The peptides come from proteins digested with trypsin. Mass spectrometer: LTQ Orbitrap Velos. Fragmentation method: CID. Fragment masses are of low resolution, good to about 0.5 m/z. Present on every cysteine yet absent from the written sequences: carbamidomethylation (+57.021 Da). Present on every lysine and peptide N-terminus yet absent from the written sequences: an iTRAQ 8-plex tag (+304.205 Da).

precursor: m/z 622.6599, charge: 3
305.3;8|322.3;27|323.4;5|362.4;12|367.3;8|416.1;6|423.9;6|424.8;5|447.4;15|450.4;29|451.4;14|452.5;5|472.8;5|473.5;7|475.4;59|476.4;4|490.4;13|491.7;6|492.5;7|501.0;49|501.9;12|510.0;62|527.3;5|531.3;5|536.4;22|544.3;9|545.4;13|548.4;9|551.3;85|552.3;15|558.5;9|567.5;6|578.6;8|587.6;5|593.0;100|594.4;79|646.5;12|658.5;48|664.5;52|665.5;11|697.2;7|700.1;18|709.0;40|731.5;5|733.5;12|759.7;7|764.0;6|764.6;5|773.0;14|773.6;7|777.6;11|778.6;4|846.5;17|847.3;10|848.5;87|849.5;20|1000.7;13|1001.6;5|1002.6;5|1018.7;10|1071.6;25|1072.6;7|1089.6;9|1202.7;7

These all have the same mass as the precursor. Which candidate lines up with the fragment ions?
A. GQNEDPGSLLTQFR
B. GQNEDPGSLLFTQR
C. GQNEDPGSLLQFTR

A

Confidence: near certain
Annotation:
y2-NH3 305.3
y2 322.3
b1 362.4
y7-H2O²⁺ 423.9
y3 450.4
b2 490.4
y9-H2O²⁺ 501.0
y9²⁺ 510.0
b8-H2O²⁺ 536.4
b8²⁺ 545.4
y4 551.3
y4 13C 552.3
y10-H2O²⁺ 558.5
y10²⁺ 567.5
b9-H2O²⁺ 593.0
y5-H2O 646.5
b10²⁺ 658.5
y5 664.5
y5 13C 665.5
b11-H2O²⁺ 700.1
b11²⁺ 709.0
b4 733.5
b12-H2O²⁺ 764.0
b12²⁺ 773.0
y6 777.6
y6 13C 778.6
b13²⁺ 846.5
b5 848.5
b5 13C 849.5
y9-H2O 1000.7
b7 1002.6
y9 1018.7
b8-H2O 1071.6
b8 1089.6
b9 1202.7